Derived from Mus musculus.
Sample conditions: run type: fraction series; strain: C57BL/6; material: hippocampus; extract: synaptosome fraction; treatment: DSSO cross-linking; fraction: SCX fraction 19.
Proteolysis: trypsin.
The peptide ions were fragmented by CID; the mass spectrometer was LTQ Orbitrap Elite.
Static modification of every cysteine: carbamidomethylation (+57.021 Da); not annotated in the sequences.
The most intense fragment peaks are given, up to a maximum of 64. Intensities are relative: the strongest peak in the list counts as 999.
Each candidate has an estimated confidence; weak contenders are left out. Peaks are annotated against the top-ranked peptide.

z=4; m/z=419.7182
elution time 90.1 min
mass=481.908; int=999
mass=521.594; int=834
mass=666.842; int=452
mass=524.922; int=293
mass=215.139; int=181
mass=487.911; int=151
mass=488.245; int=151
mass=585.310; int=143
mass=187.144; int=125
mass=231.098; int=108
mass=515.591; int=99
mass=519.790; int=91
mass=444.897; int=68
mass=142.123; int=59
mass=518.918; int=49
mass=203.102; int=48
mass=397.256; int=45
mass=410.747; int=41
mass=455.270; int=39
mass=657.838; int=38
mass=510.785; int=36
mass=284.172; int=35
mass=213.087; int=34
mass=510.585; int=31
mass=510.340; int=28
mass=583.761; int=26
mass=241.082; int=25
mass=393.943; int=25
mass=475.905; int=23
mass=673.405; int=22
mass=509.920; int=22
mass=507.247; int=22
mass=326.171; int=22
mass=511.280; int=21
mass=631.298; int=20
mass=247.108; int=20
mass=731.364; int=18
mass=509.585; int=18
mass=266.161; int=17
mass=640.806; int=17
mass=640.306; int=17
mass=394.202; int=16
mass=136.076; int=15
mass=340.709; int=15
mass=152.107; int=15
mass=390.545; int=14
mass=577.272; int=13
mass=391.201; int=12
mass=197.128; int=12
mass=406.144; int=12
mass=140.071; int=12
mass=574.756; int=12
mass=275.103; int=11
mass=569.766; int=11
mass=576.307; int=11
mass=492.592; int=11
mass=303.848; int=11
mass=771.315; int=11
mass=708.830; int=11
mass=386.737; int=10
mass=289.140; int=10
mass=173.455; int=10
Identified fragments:
ion	m/z
y_12^3+	521.594
y_10^2+	666.842
b_2	215.139
y_11^3+	487.911
y_11^3+ iso1	488.245
y_9^2+	585.310
a_2	187.144
internal-TE	231.098
y_8^2+	519.790
y_10^3+	444.897
internal-TE-CO	203.102
y_3	397.256
y_7^2+	455.270
y_10-H2O^2+	657.838
y_8-H2O^2+	510.785
y_2	284.172
internal-TE-H2O	213.087
b_12^3+	510.585
y_4	510.340
b_9^2+	583.761
y_5	673.405
b_4	507.247
b_3-H2O	326.171
y_8-NH3^2+	511.280
b_10-H2O^2+	631.298
y_11^2+	731.364
y_2-H2O	266.161
b_10^2+ iso1	640.806
b_10^2+	640.306
Y immonium	136.076
y_9^3+	390.545
b_2-H2O	197.128
b_9-H2O^2+	574.756
y_9-H2O^2+	576.307
y_7^3+	303.848
y_6^2+	386.737
Candidate sequences:
1) ITEYMEHVYLIHK (99%)
Modifications: none
Formula: C78H118N18O21S
Precursor error: -0.2 ppm
Protein: Oxysterol-binding protein-related protein 2 (Osbpl2, Q8BX94)
Protein positions: 107-119
Residues whose order the peaks leave open: none